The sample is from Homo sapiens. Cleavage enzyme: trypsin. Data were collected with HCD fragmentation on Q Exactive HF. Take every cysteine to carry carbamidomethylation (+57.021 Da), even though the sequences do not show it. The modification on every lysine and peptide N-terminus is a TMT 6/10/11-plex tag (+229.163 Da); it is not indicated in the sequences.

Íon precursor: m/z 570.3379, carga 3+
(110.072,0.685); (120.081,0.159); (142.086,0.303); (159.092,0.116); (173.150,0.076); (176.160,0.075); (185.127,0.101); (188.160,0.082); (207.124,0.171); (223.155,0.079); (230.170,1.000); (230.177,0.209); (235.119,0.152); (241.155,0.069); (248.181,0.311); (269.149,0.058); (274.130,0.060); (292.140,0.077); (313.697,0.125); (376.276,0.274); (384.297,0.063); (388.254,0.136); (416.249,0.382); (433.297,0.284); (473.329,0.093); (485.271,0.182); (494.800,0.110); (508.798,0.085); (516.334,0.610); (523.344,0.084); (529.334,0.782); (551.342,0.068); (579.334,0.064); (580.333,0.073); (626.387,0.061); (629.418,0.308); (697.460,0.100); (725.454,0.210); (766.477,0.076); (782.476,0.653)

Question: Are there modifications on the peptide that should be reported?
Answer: Yes, namely oxidation on M9.

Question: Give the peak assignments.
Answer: 376.276 -> y1+ | 433.297 -> y2+ | 580.333 -> y3+ | 416.249 -> b1+ | 529.334 -> b2+ | 626.387 -> b3+ | 725.454 -> b4+ | 782.476 -> b5+ | 508.798 -> b7++ | 516.334 -> y3-CH4SO+ | 629.418 -> y4-CH4SO+ | 766.477 -> y5-CH4SO+ | 388.254 -> a1+ | 697.460 -> a4+ | 207.124 -> int. PH-CO | 235.119 -> int. PH | 292.140 -> int. GPH | 110.072 -> imm(H) | 159.092 -> imm(W) | 230.170 -> intact tag

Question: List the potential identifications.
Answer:
- WLPVGPHIM(ox)GK (very high)

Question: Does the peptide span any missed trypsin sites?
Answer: Count: 0.

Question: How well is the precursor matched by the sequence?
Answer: Calculation gives m/z 570.3373, hence an error of +1.1 ppm.

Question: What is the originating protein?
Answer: Thiol S-methyltransferase TMT1B (TMT1B, Q6UX53), residues 231 to 241.